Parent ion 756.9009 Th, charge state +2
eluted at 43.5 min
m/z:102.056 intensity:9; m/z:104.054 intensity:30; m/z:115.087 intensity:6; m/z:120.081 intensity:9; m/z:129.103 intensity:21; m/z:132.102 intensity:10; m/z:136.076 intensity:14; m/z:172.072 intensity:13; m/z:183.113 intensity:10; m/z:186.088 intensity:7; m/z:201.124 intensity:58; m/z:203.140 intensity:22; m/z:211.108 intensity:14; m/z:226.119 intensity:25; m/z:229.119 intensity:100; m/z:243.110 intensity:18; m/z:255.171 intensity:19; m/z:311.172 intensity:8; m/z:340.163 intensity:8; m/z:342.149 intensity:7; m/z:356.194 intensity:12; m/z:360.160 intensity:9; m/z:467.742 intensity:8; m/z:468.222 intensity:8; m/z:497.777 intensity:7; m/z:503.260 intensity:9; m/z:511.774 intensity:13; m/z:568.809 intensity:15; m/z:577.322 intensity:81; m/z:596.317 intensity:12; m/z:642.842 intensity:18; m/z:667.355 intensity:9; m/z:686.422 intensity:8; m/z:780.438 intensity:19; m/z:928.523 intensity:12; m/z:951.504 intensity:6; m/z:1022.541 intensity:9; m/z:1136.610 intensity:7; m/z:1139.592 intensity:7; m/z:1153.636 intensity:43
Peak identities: y1 +L 132.102 | y2 +A 203.140 | y7 686.422 | y9 +NQ 928.523 | y11 +PQ 1153.636 | y11 2+ 577.322 | y12 2+ +M 642.842 | b2 +EV 229.119 | b3 +M 360.160 | b10 1139.592 | y4-H2O 356.194 | y11-NH3 1136.610 | y11-NH3 2+ 568.809 | b2-H2O 211.108 | b3-H2O 342.149 | a1 102.056 | a2 201.124 | int GN 172.072 | int NA 186.088 | int PQ 226.119 | int QN 243.110 | int PQN 340.163 | int PQNQ 468.222 | int PQNQK 596.317 | int PQNQKA 667.355 | M immonium 104.054
Interpretation: EVMPQNQKAIGNAL, near certain
Elemental formula: C64H109N19O21S
Theoretical neutral mass: 1511.7766 Da
Error: +7.0 ppm
Bond coverage: 7 of 13
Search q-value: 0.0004
From protein: ATP synthase peripheral stalk subunit d, mitochondrial (Atp5pd, Q9DCX2)
Species: Mus musculus
Observed mass: 1511.787 Da
Residues the ladder does not order: E1-V2, P4-Q5, N6-Q7, K8-I10, G11-N12

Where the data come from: Origin (species): Mus musculus. Conditions of this sample: material: brain; strain: C57BL/KS; genotype: Lepr db/+; health: lean control; time: age 15 weeks. There was no protease digestion in this experiment. Tandem mass spectra were obtained by HCD.